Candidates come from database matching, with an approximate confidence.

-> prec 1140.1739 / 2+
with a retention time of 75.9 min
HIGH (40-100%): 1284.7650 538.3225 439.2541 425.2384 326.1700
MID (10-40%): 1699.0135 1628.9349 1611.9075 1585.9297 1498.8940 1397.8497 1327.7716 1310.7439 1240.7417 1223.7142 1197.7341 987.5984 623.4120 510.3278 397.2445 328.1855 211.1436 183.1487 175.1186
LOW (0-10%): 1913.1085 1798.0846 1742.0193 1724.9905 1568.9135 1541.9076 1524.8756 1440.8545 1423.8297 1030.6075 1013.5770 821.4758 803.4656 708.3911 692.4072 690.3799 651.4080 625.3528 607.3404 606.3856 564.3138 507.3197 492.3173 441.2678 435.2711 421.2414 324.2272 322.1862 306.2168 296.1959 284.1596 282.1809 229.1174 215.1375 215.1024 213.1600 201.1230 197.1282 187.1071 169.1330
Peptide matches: no peptide assigned

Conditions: Digested with trypsin. Fragmentation used: HCD.